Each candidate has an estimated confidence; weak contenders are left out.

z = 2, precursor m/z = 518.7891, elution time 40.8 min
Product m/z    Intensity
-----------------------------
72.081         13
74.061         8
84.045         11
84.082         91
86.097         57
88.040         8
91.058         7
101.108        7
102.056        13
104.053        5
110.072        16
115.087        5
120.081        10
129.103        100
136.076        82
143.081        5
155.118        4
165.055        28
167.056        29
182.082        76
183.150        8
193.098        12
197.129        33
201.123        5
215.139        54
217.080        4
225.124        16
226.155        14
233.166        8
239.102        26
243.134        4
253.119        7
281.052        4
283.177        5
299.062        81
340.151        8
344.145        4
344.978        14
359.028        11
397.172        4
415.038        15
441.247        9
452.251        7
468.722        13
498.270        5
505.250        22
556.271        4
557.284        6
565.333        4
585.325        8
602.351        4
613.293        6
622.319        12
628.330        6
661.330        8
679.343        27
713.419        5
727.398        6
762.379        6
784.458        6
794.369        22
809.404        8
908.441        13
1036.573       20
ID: KVDELKAAY
Confidence in the match: confident
Other contenders: none
Mods: none | Formula: C47H77N11O15 | Mass error: +3.5 ppm | Intensity explained: 37% | Cleavages seen: 6 of 8 | From protein: RalA-binding protein 1 (RALBP1, Q15311) | Protein positions: 239-247 | Precursor neutral mass: 1035.564 Da | Order taken from the database: K1-V2, D3-E4
Identified fragments:
mz,ion
84.08,imm. K-NH3
136.08,imm. Y
182.08,y1
86.10,imm. L/I
1036.57,p
72.08,imm. V
102.06,imm. E
84.05,imm. E-H2O
809.40,y7
88.04,imm. D
585.33,b5
253.12,y2
452.25,y4
101.11,a1
784.46,b7
713.42,b6
565.33,y5
344.15,int(VDE)
Likely also present: ELDGPKGTGY/2 at m/z 518.75, with y2 239.10, b2 243.13, y3 340.15, y4 397.17, y6 622.32, y7 679.34, y8 794.37

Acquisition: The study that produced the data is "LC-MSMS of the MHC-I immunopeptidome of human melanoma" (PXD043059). Sample source (organism): Homo sapiens. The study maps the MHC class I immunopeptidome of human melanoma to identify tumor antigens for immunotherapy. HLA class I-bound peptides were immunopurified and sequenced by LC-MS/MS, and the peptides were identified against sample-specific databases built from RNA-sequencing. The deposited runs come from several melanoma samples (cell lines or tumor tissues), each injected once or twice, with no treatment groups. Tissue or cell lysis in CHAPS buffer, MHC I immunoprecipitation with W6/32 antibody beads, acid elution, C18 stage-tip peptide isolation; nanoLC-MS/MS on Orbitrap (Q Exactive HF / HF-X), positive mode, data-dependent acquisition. Sample conditions: extract: MHC class I immunoprecipitated peptides. Peptides analyzed as is, no protease digest.